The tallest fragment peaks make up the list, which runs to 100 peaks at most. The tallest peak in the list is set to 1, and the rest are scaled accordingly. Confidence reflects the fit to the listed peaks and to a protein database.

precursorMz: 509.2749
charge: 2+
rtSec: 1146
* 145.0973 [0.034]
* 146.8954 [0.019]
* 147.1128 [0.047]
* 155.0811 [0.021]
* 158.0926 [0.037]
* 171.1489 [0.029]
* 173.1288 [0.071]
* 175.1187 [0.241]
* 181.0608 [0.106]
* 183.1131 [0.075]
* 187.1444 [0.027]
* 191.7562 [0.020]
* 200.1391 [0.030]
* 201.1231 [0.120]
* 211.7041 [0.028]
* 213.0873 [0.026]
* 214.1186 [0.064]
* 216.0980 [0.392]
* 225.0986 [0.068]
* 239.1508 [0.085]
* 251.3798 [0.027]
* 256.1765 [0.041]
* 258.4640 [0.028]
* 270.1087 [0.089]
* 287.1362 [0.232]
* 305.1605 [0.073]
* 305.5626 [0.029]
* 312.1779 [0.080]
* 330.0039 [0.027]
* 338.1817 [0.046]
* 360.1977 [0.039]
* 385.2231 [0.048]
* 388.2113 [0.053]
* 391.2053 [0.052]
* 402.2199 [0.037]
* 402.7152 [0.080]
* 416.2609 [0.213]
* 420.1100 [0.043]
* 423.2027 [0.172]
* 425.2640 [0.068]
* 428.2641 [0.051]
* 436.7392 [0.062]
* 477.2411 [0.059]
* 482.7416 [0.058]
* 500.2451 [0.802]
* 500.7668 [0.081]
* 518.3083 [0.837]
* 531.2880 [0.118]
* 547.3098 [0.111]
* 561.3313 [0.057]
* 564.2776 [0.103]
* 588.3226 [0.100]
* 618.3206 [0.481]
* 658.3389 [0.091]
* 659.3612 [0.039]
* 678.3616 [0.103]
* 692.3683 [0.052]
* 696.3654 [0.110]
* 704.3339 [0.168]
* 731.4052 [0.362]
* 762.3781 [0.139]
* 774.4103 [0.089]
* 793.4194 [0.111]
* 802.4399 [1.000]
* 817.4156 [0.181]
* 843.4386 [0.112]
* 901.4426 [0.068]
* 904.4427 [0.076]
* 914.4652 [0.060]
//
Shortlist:
* VREDPVFR [strong]
Mods: none
Elemental formula: C45H72N14O13
Calculated mass: 1016.5403 Da
Bond coverage: 5 of 7
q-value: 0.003
Observed mass: 1016.535 Da
Interpreted peaks:
y1+	175.1187
y4+	518.3083
y6+	762.3781
b2+	256.1765
b3+	385.2231
b4+	500.2451
b6+	696.3654
b7+	843.4386
y1-NH3+	158.0926
y2-NH3+	305.1605
b2-NH3+	239.1508
b6-H2O+	678.3616
precursor-NH3++	500.7668

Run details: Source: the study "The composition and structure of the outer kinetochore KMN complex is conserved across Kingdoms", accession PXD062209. The specimen is from Arabidopsis thaliana. Protease for the digest: trypsin. Acquired on Q Exactive.